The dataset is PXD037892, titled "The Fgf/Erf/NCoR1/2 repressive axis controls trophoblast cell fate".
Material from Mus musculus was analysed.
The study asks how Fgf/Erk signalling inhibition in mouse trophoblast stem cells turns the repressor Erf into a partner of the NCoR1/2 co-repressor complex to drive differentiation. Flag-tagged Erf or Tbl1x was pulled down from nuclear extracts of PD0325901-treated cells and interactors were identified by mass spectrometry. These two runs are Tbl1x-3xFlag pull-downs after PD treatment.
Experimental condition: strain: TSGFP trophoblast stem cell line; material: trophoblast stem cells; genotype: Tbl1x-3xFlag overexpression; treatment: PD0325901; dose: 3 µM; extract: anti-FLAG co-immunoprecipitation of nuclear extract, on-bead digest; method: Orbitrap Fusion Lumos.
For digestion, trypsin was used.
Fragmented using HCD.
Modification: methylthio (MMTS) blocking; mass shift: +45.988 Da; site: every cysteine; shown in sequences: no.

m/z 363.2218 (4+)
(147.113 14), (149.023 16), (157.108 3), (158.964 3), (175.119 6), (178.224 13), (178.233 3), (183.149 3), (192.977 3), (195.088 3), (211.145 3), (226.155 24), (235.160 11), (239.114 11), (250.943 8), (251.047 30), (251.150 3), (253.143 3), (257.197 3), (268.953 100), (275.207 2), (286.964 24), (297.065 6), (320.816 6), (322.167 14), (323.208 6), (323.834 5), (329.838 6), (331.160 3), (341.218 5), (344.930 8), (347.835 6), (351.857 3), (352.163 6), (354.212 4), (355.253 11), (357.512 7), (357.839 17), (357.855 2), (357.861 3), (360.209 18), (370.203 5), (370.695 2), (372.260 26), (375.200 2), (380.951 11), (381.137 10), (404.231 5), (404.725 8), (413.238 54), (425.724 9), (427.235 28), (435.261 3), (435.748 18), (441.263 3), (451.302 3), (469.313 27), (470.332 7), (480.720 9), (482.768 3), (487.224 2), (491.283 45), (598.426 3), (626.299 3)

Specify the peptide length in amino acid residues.
It has 13 residues.

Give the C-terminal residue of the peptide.
Residue: lysine (K).

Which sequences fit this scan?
{"RESGGRPIKPPKK": "99%"}

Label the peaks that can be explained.
y(1)	147.113
y(4)^3+	157.108
y(4)^2+	235.160
y(2)-H2O	257.197
y(2)	275.207
b(6)^2+	322.167
internal KPP	323.208
b(10)^3+	360.209
b(7)^2+	370.695
y(3)	372.260
b(8)^2+	427.235
b(12)^3+	435.261
y(4)-H2O	451.302
y(4)	469.313
b(9)-NH3^2+	482.768
b(5)	487.224
b(9)^2+	491.283
b(6)-NH3	626.299

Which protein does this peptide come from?
Bromodomain-containing protein 3 (Brd3, Q8K2F0), residues 278 to 290.

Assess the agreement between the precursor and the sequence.
Calculated m/z 363.2217 implies an error of +0.4 ppm.

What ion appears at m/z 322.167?
m/z 322.167 is b(6)^2+: the first 6 residues (RESGGR), charge 2+.